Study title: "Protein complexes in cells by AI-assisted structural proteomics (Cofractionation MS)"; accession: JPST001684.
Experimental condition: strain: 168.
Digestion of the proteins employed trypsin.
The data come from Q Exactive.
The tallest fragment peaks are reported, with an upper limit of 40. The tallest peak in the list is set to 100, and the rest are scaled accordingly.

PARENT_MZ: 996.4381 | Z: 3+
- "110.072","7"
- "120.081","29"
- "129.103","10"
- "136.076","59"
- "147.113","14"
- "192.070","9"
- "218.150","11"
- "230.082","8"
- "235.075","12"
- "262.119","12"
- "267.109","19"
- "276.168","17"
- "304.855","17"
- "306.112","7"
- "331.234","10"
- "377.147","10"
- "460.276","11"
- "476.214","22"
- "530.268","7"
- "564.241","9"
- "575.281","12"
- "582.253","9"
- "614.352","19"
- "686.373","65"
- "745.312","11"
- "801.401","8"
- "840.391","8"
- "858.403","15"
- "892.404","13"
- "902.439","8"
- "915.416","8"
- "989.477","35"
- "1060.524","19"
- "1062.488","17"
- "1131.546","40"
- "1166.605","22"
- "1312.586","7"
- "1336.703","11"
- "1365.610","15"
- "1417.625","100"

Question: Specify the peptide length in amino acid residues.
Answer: Residues: 26.

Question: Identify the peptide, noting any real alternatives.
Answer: {"EHTVDYIGFSYYM[+15.9949]SM[+15.9949]AASTDPEELAK": "secure"}

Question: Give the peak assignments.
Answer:
mz,ion
686.373,y6
136.076,Imm-Y
1131.546,y11
989.477,y9
120.081,Imm-F
267.109,b2
1060.524,y10
1062.488,b9
858.403,b7
1365.610,y13
147.113,y1
235.075,internal-M[+15.9949]S
218.150,y2
745.312,b6
460.276,y4
377.147,internal-SM[+15.9949]AA
129.103,y1-H2O
331.234,y3
582.253,b5
564.241,b5-H2O
902.439,y8
840.391,b7-H2O
915.416,b8
801.401,y7
1312.586,b11
306.112,internal-SM[+15.9949]A
110.072,Imm-H

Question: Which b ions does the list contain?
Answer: b2, b5, b6, b7, b8, b9 and b11.

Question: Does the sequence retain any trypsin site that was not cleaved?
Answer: No missed sites.

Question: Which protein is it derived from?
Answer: Aryl-phospho-beta-D-glucosidase BglH (bglH, P40740), residues 296 to 321.

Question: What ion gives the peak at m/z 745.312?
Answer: The ion observed at m/z 745.312 is b6. It represents the first 6 residues (EHTVDY), charge 1+.